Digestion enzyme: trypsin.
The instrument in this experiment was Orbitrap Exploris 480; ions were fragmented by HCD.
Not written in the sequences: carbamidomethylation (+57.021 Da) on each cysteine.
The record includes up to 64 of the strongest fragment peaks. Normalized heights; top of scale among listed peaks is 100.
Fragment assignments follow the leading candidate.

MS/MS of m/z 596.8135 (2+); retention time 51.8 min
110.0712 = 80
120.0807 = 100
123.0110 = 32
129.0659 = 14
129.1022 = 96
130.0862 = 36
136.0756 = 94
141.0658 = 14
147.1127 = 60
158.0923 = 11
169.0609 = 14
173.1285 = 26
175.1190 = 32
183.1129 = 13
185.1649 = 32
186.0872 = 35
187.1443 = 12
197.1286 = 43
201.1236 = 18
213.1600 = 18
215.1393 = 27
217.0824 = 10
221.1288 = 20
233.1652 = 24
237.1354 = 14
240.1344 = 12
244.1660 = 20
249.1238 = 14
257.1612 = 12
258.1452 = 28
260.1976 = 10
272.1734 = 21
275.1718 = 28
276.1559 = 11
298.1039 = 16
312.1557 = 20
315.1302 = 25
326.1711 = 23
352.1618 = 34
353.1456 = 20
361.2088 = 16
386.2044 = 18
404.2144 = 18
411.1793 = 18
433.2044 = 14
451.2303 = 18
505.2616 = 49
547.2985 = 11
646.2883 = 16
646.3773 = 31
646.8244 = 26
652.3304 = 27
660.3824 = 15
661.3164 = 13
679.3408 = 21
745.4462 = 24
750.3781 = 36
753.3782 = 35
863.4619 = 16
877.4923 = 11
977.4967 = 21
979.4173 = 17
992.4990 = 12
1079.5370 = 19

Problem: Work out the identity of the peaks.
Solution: 147.1127 = y1, 275.1718 = y3, 404.2144 = y4, 679.3408 = y6, 750.3781 = y7, 863.4619 = y8, 992.4990 = y9, 1079.5370 = y10, 201.1236 = b2, 129.1022 = y1-H2O, 130.0862 = y1-NH3, 257.1612 = y3-H2O, 258.1452 = y3-NH3, 386.2044 = y4-H2O, 183.1129 = b2-H2O, 312.1557 = b3-H2O, 173.1285 = a2, 315.1302 = internal-QEG, 120.0807 = Imm-F

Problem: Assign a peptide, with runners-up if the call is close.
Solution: ISEIAFQEGAK
Conf.: 0.99
Next best: nothing close